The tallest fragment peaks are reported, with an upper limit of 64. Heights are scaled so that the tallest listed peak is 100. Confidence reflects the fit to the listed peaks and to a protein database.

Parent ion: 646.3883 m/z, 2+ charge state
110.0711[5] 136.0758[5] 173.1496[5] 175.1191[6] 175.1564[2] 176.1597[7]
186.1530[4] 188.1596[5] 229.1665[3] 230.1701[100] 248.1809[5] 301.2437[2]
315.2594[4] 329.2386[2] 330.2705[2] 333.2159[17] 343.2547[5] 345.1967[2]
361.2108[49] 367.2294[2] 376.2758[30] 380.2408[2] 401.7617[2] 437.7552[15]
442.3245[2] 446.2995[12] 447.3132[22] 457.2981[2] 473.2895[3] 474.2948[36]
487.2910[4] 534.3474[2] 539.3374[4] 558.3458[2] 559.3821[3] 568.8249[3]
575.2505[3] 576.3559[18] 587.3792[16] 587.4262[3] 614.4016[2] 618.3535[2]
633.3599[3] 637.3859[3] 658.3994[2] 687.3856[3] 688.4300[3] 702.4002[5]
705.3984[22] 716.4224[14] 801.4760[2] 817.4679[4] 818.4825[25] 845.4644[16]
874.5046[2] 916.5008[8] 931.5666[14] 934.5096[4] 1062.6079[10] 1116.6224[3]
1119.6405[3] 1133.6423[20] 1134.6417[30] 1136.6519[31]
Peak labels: [(376.2758, "y1 +K[+229.1629]"), (447.3132, "y2 +A"), (576.3559, "y3 +E"), (705.3984, "y4 +E"), (818.4825, "y5 +I"), (931.5666, "y6 +I"), (361.2108, "b1 +[+229.1629]-M"), (474.2948, "b2 +I"), (587.3792, "b3 +I"), (716.4224, "b4 +E"), (845.4644, "b5 +E"), (916.5008, "b6 +A"), (558.3458, "y3-H2O"), (687.3856, "y4-H2O"), (333.2159, "a1"), (446.2995, "a2"), (559.3821, "a3"), (688.4300, "a4"), (817.4679, "a5"), (637.3859, "p-H2O 2+"), (230.1701, "intact tag")]
Proposed sequence: [+229.1629]-MIIEEAK[+229.1629]
Probability correct: 99%
Elemental formula: C52[13C]8H104N10[15N]2O16S
Theoretical neutral mass: 1290.7623 Da
Precursor error: -0.2 ppm
Backbone bonds with an ion: 6 of 6
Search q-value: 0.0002
Protein match: T-complex protein 1 subunit epsilon (Cct5, Q68FQ0)
Order taken from the database: none

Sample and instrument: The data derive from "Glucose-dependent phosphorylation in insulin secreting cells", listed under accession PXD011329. Origin (species): Rattus norvegicus. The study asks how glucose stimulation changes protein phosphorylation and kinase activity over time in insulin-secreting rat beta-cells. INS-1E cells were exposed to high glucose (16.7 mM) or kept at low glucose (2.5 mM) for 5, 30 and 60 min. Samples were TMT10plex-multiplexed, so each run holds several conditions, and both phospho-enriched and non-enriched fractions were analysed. Conditions of this sample: strain: INS-1E; material: cell lysate; medium: Krebs-Ringer bicarbonate HEPES buffer; multiplexed conditions: high glucose 16.7 mM and low glucose 2.5 mM at 5, 30 and 60 min. Digestion enzyme: trypsin. Data were collected on LTQ Orbitrap Elite.